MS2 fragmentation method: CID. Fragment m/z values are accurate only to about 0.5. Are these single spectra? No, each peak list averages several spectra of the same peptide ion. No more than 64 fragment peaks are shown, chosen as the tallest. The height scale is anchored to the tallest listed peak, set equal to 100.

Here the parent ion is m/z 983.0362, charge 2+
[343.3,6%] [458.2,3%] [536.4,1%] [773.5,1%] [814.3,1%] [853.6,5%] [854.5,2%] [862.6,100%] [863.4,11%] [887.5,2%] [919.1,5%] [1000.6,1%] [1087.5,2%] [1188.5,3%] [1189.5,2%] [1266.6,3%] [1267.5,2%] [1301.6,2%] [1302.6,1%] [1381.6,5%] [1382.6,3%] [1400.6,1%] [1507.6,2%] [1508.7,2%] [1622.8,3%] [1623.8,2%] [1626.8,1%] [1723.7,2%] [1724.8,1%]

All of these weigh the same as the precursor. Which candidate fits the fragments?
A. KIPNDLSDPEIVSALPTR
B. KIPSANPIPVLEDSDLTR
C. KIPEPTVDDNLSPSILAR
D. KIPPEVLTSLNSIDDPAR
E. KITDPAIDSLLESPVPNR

It is D, KIPPEVLTSLNSIDDPAR.

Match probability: 99%
Peaks accounted for: y3 = 343.3; y4 = 458.2; y10 = 1087.5; y11 = 1188.5; y15 = 1626.8; y16^2 = 862.6; y17^2 = 919.1; b14 = 1507.6; b15 = 1622.8; y16-H2O^2 = 853.6; y11 isotope = 1189.5; b14 isotope = 1508.7; b15 isotope = 1623.8